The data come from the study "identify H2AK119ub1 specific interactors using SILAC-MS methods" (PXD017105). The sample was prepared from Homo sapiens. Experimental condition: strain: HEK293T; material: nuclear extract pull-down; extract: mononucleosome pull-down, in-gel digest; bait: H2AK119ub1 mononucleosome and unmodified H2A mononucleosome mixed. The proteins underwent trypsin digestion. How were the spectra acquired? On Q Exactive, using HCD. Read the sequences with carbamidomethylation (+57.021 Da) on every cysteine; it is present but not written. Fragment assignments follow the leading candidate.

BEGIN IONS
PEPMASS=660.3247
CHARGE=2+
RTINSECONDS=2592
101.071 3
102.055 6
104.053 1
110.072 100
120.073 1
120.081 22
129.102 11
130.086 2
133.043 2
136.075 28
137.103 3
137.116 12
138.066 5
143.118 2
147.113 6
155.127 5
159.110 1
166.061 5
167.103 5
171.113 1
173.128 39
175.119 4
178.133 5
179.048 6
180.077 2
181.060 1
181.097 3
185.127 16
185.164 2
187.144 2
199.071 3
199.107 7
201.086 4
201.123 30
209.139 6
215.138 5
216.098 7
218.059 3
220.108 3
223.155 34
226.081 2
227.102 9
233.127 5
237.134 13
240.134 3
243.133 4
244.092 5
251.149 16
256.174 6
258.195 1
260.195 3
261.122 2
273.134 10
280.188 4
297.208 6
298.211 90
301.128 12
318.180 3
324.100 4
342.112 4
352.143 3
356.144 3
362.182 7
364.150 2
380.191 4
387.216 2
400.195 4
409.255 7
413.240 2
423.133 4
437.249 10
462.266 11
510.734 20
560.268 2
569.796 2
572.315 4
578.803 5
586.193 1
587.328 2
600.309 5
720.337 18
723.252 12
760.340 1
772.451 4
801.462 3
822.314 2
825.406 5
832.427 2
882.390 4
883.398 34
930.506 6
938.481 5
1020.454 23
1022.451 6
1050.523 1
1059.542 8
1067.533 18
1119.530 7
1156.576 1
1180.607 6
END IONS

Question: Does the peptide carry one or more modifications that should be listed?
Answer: Yes; a heavy SILAC label on R10.

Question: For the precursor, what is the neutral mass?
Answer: In daltons, 1318.635, from (m/z − 1.00728) × 2.

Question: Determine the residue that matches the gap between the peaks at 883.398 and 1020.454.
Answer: Between the peaks lies a gap of 137.056, matching histidine (H), for which the residue mass is 137.059.

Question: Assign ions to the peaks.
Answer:
* 185.127 = y1
* 298.211 = y2
* 413.240 = y3
* 720.337 = y5
* 883.398 = y6
* 1020.454 = y7
* 510.734 = y7^2
* 1119.530 = y8
* 560.268 = y8^2
* 201.123 = b2
* 437.249 = b4
* 600.309 = b5
* 760.340 = b6
* 1022.451 = b8
* 173.128 = a2
* 409.255 = a4
* 572.315 = a5
* 209.139 = int(VH-28)
* 237.134 = int(VH)
* 273.134 = int(HY-28)
* 301.128 = int(HY)
* 324.100 = int(YC)
* 400.195 = int(VHY)
* 423.133 = int(CFD)
* 586.193 = int(YCFD)
* 110.072 = immonium H
* 120.081 = immonium F
* 133.043 = immonium C(cam)
* 136.075 = immonium Y

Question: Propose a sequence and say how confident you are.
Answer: SLVHYCFDLR(+10.01) (0.99)

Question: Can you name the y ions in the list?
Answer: y1, y2, y3, y5, y6, y7 and y8.

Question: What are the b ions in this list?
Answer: b2, b4, b5, b6 and b8.

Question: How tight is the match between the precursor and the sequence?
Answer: The computed m/z is 660.3257; the error is therefore -1.4 ppm.